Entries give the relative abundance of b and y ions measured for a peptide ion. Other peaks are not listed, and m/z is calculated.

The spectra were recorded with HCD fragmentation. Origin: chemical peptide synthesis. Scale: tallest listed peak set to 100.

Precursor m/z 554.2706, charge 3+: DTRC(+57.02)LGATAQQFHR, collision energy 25
1) 175.119 / 50.9 y1
2) 217.082 / 12.6 b2
3) 294.156 / 10.6 y4++
4) 312.178 / 32.8 y2
5) 352.163 / 12.5 b6++
6) 358.185 / 15.4 y5++
7) 387.682 / 20.4 b7++
8) 393.704 / 43.0 y6++
9) 438.206 / 36.6 b8++
10) 444.228 / 45.6 y7++
11) 459.246 / 61.3 y3
12) 473.724 / 12.2 b9++
13) 479.746 / 12.1 y8++
14) 508.257 / 9.6 y9++
15) 537.753 / 15.2 b10++
16) 587.305 / 89.2 y4
17) 601.783 / 8.3 b11++
18) 646.298 / 13.5 b5
19) 703.319 / 43.8 b6
20) 715.363 / 100.0 y5
21) 743.846 / 31.0 b13++
22) 774.356 / 91.5 b7
23) 786.401 / 61.9 y6
24) 875.404 / 45.4 b8
25) 887.448 / 20.6 y7
26) 946.441 / 30.8 b9
27) 1074.500 / 14.6 b10

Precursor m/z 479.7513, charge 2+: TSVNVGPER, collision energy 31
1) 175.119 / 9.4 y1
2) 189.087 / 30.2 b2
3) 279.156 / 1.2 y5++
4) 288.155 / 4.3 b3
5) 336.177 / 2.0 y6++
6) 385.711 / 4.2 y7++
7) 401.214 / 16.6 y3
8) 402.198 / 13.5 b4
9) 458.236 / 100.0 y4
10) 501.267 / 6.6 b5
11) 557.304 / 37.2 y5
12) 655.341 / 3.1 b7
13) 671.347 / 77.4 y6
14) 770.416 / 34.1 y7
15) 857.448 / 6.9 y8

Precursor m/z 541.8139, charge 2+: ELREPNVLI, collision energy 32
1) 132.102 / 12.7 y1
2) 243.134 / 2.2 b2
3) 245.186 / 25.0 y2
4) 370.190 / 13.7 b6++
5) 399.235 / 4.5 b3
6) 419.725 / 14.7 b7++
7) 528.278 / 5.2 b4
8) 625.330 / 1.4 b5
9) 739.373 / 82.5 b6
10) 838.442 / 100.0 b7
11) 840.494 / 1.9 y7
12) 951.526 / 16.4 b8

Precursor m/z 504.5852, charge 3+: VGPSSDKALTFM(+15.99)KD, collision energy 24
1) 134.045 / 2.1 y1
2) 157.097 / 17.8 b2
3) 254.150 / 0.5 b3
4) 262.140 / 5.7 y2
5) 278.625 / 1.0 y4++
6) 329.149 / 3.7 y5++
7) 341.182 / 1.0 b4
8) 371.690 / 1.6 b8++
9) 385.691 / 1.8 y6++
10) 409.175 / 4.0 y3
11) 421.210 / 0.6 y7++
12) 428.232 / 2.3 b9++
13) 478.756 / 1.2 b10++
14) 485.257 / 1.5 y8++
15) 542.771 / 1.9 y9++
16) 556.244 / 7.1 y4
17) 586.287 / 12.0 y10++
18) 625.808 / 0.5 b12++
19) 629.803 / 22.2 y11++
20) 657.291 / 13.4 y5
21) 671.336 / 1.1 b7
22) 678.329 / 49.6 y12++
23) 689.855 / 0.6 b13++
24) 706.840 / 100.0 y13++
25) 742.373 / 4.0 b8
26) 770.375 / 2.8 y6
27) 841.412 / 2.0 y7
28) 855.457 / 0.9 b9
29) 956.505 / 0.2 b10
30) 969.507 / 0.6 y8
31) 1084.534 / 0.3 y9
32) 1171.566 / 0.4 y10
33) 1258.598 / 0.3 y11

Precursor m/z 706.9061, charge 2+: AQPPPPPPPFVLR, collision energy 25
1) 175.119 / 0.3 y1
2) 200.103 / 3.2 b2
3) 297.156 / 0.8 b3
4) 364.726 / 0.1 y6++
5) 394.208 / 0.8 b4
6) 413.253 / 1.7 y7++
7) 461.779 / 2.7 y8++
8) 491.261 / 0.1 b5
9) 510.305 / 22.1 y9++
10) 558.832 / 10.3 y10++
11) 607.358 / 100.0 y11++
12) 728.445 / 0.3 y6
13) 825.498 / 1.1 y7
14) 922.551 / 1.5 y8
15) 1019.604 / 5.2 y9
16) 1116.656 / 3.6 y10
17) 1213.709 / 1.8 y11

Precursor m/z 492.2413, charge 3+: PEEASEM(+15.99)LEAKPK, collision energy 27
1) 147.113 / 7.6 y1
2) 222.152 / 2.0 y4++
3) 227.103 / 35.2 b2
4) 244.166 / 46.9 y2
5) 286.674 / 6.3 y5++
6) 343.216 / 19.6 y6++
7) 356.145 / 21.2 b3
8) 372.261 / 13.3 y3
9) 416.733 / 39.4 y7++
10) 427.182 / 30.0 b4
11) 443.298 / 69.6 y4
12) 481.255 / 6.0 y8++
13) 514.214 / 16.5 b5
14) 524.771 / 10.9 y9++
15) 560.289 / 16.6 y10++
16) 572.340 / 100.0 y5
17) 624.811 / 53.0 y11++
18) 643.257 / 55.6 b6
19) 664.806 / 3.7 b12++
20) 685.424 / 73.2 y6
21) 689.332 / 41.2 y12++
22) 790.292 / 46.5 b7
23) 832.460 / 6.8 y7
24) 903.376 / 8.8 b8
25) 961.502 / 2.7 y8
26) 1032.419 / 3.7 b9
27) 1103.456 / 4.8 b10

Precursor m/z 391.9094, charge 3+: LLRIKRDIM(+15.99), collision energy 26
1) 166.053 / 28.2 y1
2) 227.175 / 1.1 b2
3) 279.137 / 7.6 y2
4) 383.277 / 2.0 b3
5) 390.782 / 4.1 b6++
6) 396.226 / 1.8 y6++
7) 448.295 / 100.0 b7++
8) 474.276 / 18.2 y7++
9) 504.837 / 45.8 b8++
10) 530.818 / 91.0 y8++
11) 550.265 / 4.5 y4
12) 678.360 / 1.7 y5

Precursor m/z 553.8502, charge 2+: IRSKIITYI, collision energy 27
1) 132.102 / 21.3 y1
2) 270.192 / 4.1 b2
3) 295.165 / 100.0 y2
4) 356.247 / 8.3 b6++
5) 396.213 / 17.6 y3
6) 406.771 / 20.6 b7++
7) 485.319 / 7.3 b4
8) 488.303 / 99.1 b8++
9) 497.308 / 37.9 y8++
10) 598.404 / 28.8 b5
11) 711.488 / 87.6 b6
12) 812.535 / 62.1 b7
13) 975.599 / 12.2 b8
14) 993.609 / 7.6 y8

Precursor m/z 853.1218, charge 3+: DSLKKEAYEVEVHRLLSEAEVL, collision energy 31
1) 132.102 / 21.8 y1
2) 203.066 / 5.9 b2
3) 231.170 / 40.7 y2
4) 532.767 / 4.6 b9++
5) 572.340 / 6.7 b5
6) 582.301 / 6.5 b10++
7) 646.822 / 8.7 b11++
8) 647.325 / 4.7 y6
9) 696.356 / 5.9 b12++
10) 701.383 / 10.2 b6
11) 764.886 / 7.0 b13++
12) 772.420 / 13.4 b7
13) 842.936 / 12.5 b14++
14) 899.478 / 8.6 b15++
15) 935.483 / 6.4 b8
16) 956.020 / 24.2 b16++
17) 999.536 / 7.4 b17++
18) 1029.594 / 6.8 y9
19) 1057.560 / 6.5 y18++
20) 1064.058 / 15.0 b18++
21) 1099.576 / 38.6 b19++
22) 1164.098 / 100.0 b20++
23) 1166.653 / 5.8 y10
24) 1213.632 / 8.5 b21++

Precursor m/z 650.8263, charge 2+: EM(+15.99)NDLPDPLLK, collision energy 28
1) 147.113 / 9.3 y1
2) 260.197 / 7.8 y2
3) 277.085 / 8.4 b2
4) 373.281 / 0.6 y3
5) 391.128 / 0.9 b3
6) 470.334 / 41.8 y4
7) 506.155 / 5.1 b4
8) 585.361 / 4.6 y5
9) 586.305 / 1.3 y10++
10) 619.239 / 4.9 b5
11) 682.413 / 100.0 y6
12) 795.497 / 18.1 y7
13) 831.319 / 1.6 b7
14) 910.524 / 8.4 y8
15) 1024.567 / 22.4 y9
16) 1041.456 / 0.6 b9
17) 1154.540 / 0.5 b10

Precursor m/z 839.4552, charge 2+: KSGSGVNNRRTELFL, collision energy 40
1) 132.102 / 9.0 y1
2) 216.134 / 22.7 b2
3) 273.156 / 19.3 b3
4) 279.170 / 48.9 y2
5) 360.188 / 19.0 b4
6) 417.209 / 9.7 b5
7) 516.278 / 12.1 b6
8) 528.786 / 18.9 b10++
9) 643.832 / 100.0 b12++
10) 659.865 / 12.4 y11++
11) 700.374 / 26.6 b13++
12) 731.892 / 15.4 y13++
13) 744.363 / 16.5 b8
14) 773.908 / 62.7 b14++
15) 775.408 / 21.1 y14++
16) 778.446 / 31.1 y6
17) 900.465 / 12.7 b9

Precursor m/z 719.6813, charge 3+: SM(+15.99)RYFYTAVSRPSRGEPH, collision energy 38
1) 156.077 / 100.0 y1
2) 253.130 / 38.8 y2
3) 439.194 / 4.1 y4
4) 511.760 / 4.0 y9++
5) 561.294 / 4.3 y10++
6) 596.813 / 11.9 y11++
7) 728.868 / 13.4 y13++
8) 779.379 / 21.4 y7
9) 802.402 / 15.2 y14++
10) 883.934 / 24.1 y15++
11) 1036.456 / 6.7 b8

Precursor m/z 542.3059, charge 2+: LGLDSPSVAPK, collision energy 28
1) 147.113 / 7.8 y1
2) 171.113 / 44.5 b2
3) 244.166 / 41.9 y2
4) 284.197 / 20.9 b3
5) 299.682 / 1.9 y6++
6) 315.203 / 24.7 y3
7) 343.198 / 6.4 y7++
8) 399.224 / 30.5 b4
9) 400.711 / 0.7 y8++
10) 414.271 / 1.5 y4
11) 457.253 / 18.7 y9++
12) 485.764 / 4.4 y10++
13) 486.256 / 10.3 b5
14) 501.303 / 4.4 y5
15) 583.309 / 1.0 b6
16) 598.356 / 59.6 y6
17) 670.341 / 2.3 b7
18) 685.388 / 66.8 y7
19) 769.409 / 3.4 b8
20) 800.415 / 100.0 y8
21) 840.446 / 5.3 b9
22) 913.499 / 24.2 y9
23) 970.520 / 64.5 y10

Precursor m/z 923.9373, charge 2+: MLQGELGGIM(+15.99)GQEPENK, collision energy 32
1) 147.113 / 4.5 y1
2) 245.132 / 18.6 b2
3) 261.156 / 27.0 y2
4) 373.190 / 14.3 b3
5) 390.198 / 3.8 y3
6) 430.212 / 6.1 b4
7) 474.708 / 1.1 y8++
8) 487.251 / 100.0 y4
9) 531.250 / 5.7 y9++
10) 559.254 / 11.1 b5
11) 588.272 / 2.0 y11++
12) 616.294 / 13.2 y5
13) 644.814 / 1.6 y12++
14) 672.339 / 3.0 b6
15) 729.360 / 1.7 b7
16) 744.352 / 2.2 y6
17) 786.381 / 3.6 b8
18) 801.374 / 24.6 y7
19) 801.875 / 1.7 y15++
20) 858.417 / 1.9 y16++
21) 899.466 / 3.1 b9
22) 948.409 / 18.9 y8
23) 1046.501 / 1.0 b10
24) 1061.493 / 4.5 y9
25) 1118.515 / 12.2 y10
26) 1175.536 / 38.8 y11
27) 1231.581 / 1.2 b12
28) 1288.620 / 18.5 y12
29) 1360.624 / 2.2 b13
30) 1417.663 / 2.3 y13
31) 1457.676 / 1.4 b14
32) 1474.684 / 14.9 y14
33) 1602.743 / 1.6 y15